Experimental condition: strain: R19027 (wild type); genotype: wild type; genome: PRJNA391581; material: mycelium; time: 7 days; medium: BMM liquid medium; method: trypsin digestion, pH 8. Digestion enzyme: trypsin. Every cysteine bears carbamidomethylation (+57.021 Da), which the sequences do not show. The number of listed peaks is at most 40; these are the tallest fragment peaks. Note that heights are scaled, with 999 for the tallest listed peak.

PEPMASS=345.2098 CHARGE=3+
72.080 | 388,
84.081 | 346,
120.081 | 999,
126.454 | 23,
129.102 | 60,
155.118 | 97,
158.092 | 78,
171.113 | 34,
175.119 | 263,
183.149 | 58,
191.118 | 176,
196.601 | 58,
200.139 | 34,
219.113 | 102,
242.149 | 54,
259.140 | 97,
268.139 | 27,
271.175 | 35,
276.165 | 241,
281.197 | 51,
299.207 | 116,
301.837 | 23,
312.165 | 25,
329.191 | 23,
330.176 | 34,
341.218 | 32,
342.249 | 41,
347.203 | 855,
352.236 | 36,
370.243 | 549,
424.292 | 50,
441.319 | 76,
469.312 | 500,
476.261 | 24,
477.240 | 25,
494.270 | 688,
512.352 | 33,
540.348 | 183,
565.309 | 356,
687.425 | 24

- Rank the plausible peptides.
  KAVAVAFATR 99%

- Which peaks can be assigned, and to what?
  72.08 [V immonium], 84.08 [K-NH3 immonium], 120.08 [F immonium], 158.09 [y1-NH3], 171.11 [internal-AV], 175.12 [y1], 191.12 [internal-AF-CO], 200.14 [b2], 219.11 [internal-AF], 242.15 [internal-AVA], 259.14 [y2-NH3], 276.17 [y2], 281.20 [b3-H2O], 299.21 [b3], 329.19 [y3-H2O], 330.18 [y3-NH3], 341.22 [internal-AVAV], 342.25 [a4], 347.20 [y3], 352.24 [b4-H2O], 370.24 [b4], 441.32 [a5], 469.31 [b5], 476.26 [y4-H2O], 477.24 [y4-NH3], 494.27 [y4], 512.35 [a6], 540.35 [b6], 565.31 [y5], 687.43 [b7]

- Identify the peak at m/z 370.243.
  The m/z 370.243 peak is b4, meaning the first 4 residues (KAVA), charge 1+.